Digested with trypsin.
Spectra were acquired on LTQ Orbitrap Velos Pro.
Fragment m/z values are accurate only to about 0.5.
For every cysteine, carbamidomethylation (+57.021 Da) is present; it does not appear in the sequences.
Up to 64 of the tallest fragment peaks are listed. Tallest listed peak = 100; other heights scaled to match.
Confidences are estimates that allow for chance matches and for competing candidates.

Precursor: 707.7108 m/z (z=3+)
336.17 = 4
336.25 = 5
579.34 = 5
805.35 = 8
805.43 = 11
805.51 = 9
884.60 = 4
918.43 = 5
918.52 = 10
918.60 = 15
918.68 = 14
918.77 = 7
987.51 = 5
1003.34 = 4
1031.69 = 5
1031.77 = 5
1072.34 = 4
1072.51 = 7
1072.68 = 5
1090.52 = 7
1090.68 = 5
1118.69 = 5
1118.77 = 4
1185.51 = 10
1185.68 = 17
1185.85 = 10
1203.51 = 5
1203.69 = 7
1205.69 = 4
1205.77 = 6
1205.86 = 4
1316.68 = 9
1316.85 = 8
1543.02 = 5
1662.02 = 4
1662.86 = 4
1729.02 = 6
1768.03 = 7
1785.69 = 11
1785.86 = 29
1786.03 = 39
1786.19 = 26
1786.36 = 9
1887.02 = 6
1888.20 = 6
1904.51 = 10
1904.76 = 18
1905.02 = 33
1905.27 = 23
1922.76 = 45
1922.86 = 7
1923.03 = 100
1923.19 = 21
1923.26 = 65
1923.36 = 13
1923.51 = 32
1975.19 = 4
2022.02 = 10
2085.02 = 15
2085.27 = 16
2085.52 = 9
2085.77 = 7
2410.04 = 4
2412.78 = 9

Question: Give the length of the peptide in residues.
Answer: The peptide is 20 residues long.

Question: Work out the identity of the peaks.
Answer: y7 = 805.43, y8 +I = 918.60, y9 +I = 1031.69, y10 +S = 1118.69, y11 +S = 1205.77, y14 +ISH = 1543.02, y16 +GE = 1729.02, y17 +G = 1786.03, y18 +H = 1923.03, y19 +V = 2022.02, b3 +VVH = 336.25, b6 +GGE = 579.34, b11 = 1090.52, b12 +I = 1203.69, b13 +I = 1316.68, b16 +TDE = 1662.02, b19 +ILS = 1975.19, y17-H2O = 1768.03, y17-H2O^2 = 884.60, b11-H2O = 1072.51, b12-H2O = 1185.68, b16 iso1 = 1662.86

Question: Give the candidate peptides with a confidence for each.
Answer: VVHGGEISHSSIITDEILSK (secure, 99%)

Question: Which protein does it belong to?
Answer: Acetate kinase (ackA, Q6MTX5, Mycoplasma mycoides), residues 88 to 107.

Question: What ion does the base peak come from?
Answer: What appears at m/z 1923.03 is y18, namely the last 18 residues (HGGEISHSSIITDEILSK), charge 1+.

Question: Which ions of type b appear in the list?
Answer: b3, b6, b11, b12, b13, b16 and b19.